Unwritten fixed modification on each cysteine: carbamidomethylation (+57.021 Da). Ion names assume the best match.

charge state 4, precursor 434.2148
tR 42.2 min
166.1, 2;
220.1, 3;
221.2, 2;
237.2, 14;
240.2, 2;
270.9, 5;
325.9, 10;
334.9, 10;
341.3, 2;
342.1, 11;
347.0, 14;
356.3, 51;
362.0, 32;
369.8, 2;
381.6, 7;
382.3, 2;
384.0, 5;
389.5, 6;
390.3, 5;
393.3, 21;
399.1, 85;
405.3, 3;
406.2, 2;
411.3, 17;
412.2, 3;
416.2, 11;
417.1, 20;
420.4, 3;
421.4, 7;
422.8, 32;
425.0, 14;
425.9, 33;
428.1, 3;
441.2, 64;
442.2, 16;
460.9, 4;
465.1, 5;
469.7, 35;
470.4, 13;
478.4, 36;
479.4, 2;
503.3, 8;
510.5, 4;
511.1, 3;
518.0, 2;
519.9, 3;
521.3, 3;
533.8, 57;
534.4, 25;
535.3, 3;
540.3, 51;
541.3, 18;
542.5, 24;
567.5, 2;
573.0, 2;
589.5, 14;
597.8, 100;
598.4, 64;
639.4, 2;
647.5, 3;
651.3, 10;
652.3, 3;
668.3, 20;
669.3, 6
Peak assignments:
- b10++, 597.8
- b10+++ or y6++, 399.1
- y3+, 441.2
- b9++, 533.8
- y4+, 540.3
- b9+++, 356.3
- b8++, 469.7
- y5+, 668.3
- y4+ M+1, 541.3
- y3+ M+1, 442.2
- y2+, 342.1
- y5++, 334.9
- y5-NH3+, 651.3
- y5+ M+1, 669.3
- b11++, 647.5
- y5-NH3+ M+1, 652.3
Assignment: TDRHVEEAQQVVHW
Assignment confidence: firm
Mods: none; Monoisotopic mass: 1732.8281 Da; Precursor error: +1.1 ppm; Explained intensity: 52%; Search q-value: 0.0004; Species: Homo sapiens; Order not fixed by the main ion series: T1-A8, H13-W14

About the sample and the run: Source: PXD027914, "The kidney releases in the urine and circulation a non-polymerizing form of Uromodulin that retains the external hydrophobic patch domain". Source organism: Homo sapiens. Immunoprecipitation with anti-THP+EHP antibody; urea denaturation, TCEP reduction, chloroacetamide alkylation, PNGase F deglycosylation, trypsin/LysC or chymotrypsin digestion, C18 cleanup; Orbitrap Fusion Lumos (CID or EThcD) or Exploris 480 with FAIMS. Conditions of this sample: method: Orbitrap Fusion Lumos, chymotrypsin digest, CID. The enzyme used for digestion was chymotrypsin. Precursors were fragmented using CID. Expect fragment mass errors of up to 0.5 m/z.